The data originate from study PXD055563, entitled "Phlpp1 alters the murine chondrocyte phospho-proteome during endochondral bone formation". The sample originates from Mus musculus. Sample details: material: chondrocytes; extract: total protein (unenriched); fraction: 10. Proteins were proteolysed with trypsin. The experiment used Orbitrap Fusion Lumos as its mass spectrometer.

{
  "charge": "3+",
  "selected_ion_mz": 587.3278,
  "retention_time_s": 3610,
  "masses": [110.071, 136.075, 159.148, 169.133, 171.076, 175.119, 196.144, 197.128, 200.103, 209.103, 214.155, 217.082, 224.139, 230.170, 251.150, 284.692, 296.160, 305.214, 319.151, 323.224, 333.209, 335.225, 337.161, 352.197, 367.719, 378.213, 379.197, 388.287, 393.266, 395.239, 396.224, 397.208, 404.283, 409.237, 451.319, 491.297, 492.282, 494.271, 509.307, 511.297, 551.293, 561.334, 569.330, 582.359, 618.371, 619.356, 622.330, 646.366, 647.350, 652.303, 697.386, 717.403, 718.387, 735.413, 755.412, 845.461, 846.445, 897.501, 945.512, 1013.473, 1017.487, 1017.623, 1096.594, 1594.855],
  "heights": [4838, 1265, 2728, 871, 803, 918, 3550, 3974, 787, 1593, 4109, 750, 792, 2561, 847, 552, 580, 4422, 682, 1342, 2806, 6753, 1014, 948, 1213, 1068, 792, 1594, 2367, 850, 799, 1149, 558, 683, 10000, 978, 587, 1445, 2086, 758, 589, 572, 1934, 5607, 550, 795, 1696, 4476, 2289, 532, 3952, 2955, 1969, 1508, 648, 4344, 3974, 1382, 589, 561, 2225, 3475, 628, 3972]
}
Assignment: QIATLHAQVTDMK(tmtpro) 0.99
Precursor mass error: -0.4 ppm
Matched intensity: 54%
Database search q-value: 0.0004
Species: Mus musculus
Precursor neutral mass: 1758.962 Da
Stretches of unproven order: Q1-H6, V9-T10
What each peak is: 451.319 [y1] | 582.359 [y2] | 697.386 [y3] | 897.501 [y5] | 1096.594 [y7] | 735.413 [b7] | 224.139 [b2-H2O] | 296.160 [b3-NH3] | 396.224 [b4-H2O] | 397.208 [b4-NH3] | 509.307 [b5-H2O] | 646.366 [b6-H2O] | 647.350 [b6-NH3] | 717.403 [b7-H2O] | 718.387 [b7-NH3] | 845.461 [b8-H2O] | 846.445 [b8-NH3] | 945.512 [b9-NH3] | 214.155 [a2] | 200.103 [int AQ] | 209.103 [int HA] | 217.082 [int TD] | 251.150 [int LH] | 337.161 [int HAQ] | 352.197 [int TLH] | 110.071 [imm. H] | 305.214 [whole tag]